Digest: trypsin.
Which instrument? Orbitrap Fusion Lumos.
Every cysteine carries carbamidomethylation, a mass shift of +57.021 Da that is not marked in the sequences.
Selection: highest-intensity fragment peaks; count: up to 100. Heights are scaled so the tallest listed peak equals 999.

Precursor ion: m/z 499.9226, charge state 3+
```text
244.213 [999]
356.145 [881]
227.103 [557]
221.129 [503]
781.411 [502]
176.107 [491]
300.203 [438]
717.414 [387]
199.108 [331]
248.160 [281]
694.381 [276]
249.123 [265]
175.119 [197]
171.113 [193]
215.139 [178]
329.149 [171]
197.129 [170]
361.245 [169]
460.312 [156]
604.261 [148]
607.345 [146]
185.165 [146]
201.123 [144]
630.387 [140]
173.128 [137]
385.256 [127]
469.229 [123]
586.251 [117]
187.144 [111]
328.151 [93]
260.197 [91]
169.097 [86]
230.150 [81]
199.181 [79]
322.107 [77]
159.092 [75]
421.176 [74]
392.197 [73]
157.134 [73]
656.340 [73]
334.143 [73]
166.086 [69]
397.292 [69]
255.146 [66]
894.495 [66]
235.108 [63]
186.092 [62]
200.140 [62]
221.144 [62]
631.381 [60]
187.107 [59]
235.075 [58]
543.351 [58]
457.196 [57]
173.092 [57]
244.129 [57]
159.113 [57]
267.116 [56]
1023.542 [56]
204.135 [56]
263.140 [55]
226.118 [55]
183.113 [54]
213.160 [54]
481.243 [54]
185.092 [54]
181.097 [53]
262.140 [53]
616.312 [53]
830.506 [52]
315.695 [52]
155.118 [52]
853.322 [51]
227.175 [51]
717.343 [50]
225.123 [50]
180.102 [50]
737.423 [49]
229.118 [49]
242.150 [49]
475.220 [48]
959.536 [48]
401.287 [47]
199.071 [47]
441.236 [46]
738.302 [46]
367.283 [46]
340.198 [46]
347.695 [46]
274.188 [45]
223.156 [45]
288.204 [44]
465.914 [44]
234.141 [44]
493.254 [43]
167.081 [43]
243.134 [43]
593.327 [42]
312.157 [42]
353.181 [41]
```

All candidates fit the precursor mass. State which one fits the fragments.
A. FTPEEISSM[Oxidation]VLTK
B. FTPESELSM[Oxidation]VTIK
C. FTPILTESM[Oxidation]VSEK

FTPEEISSM[Oxidation]VLTK, labeled A. Per candidate, the matched b and y ions number 13 for A, 9 for B and 1 for C.

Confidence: secure
Fragment matches:
a2	221.129
y2-H2O	230.150
y2	248.160
b2	249.123
y6-CH4SO 2+	315.695
internal SSM[Oxidation]	322.107
internal TPE	328.151
internal SM[Oxidation]V	334.143
y6 2+	347.695
internal PEE	356.145
y3	361.245
internal SSM[Oxidation]V	421.176
internal TPEE	457.196
y4	460.312
internal PEEI	469.229
b4	475.220
y5-CH4SO	543.351
b5-H2O	586.251
b5	604.261
y5	607.345
y11-H2O 2+	616.312
y6	694.381
b6	717.343
y7-CH4SO	717.414
y7	781.411
y8	894.495
y9-CH4SO	959.536
y9	1023.542